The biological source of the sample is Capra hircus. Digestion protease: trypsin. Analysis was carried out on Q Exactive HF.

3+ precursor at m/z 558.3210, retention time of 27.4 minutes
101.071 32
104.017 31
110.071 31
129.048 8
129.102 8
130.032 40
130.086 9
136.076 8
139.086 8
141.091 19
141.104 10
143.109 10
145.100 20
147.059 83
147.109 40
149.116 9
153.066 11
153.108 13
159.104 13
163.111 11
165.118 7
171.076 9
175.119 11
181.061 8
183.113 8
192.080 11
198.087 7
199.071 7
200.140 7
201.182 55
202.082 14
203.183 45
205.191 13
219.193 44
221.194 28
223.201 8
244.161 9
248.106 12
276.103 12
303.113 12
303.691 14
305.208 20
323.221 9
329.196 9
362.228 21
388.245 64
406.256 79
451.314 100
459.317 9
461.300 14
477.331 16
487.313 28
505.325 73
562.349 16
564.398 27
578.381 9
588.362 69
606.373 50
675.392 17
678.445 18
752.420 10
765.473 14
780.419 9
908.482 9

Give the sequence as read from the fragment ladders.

A precursor at m/z 558.3210 with charge 3+ means a neutral mass of 1671.941 Da.

Reading the y ions from the C-terminus, with water plus a proton (19.018) as the start:
y1 451.314: +432.296 = K(+304.21)
y2 564.398: +113.084 = L/I
y3 678.445: +114.047 = N
y4 765.473: +87.028 = S
The last y ion falls 907.48 short of MH+, which corresponds to a gap (residues unknown)

From a start of one proton (1.007), the b ions read from the N-terminal end:
b1 406.256: +405.249 = T with the terminal +304.21
b2 505.325: +99.069 = V
b3 606.373: +101.048 = T
b(n) 780.419: +174.046 = tentatively S + S
b(n) 908.482: +128.063 = Q

That gives [iTRAQ8plex]-TVT{174.046}QSNLK[iTRAQ8plex]; these steps do not settle the rest. Any L could be I.

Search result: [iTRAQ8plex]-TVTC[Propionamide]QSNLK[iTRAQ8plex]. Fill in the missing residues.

174.046 Da is C[Propionamide], whose residues add up to 174.046.
Total: 1671.944 Da calculated, 1671.941 Da from the precursor.

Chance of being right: 0.90
Fragment ions: [(451.314, "y1"), (564.398, "y2"), (678.445, "y3"), (765.473, "y4"), (406.256, "b1"), (505.325, "b2"), (606.373, "b3"), (780.419, "b4"), (908.482, "b5"), (487.313, "b2-H2O"), (588.362, "b3-H2O"), (477.331, "a2"), (578.381, "a3"), (752.420, "a4"), (101.071, "immonium Q"), (305.208, "whole tag")]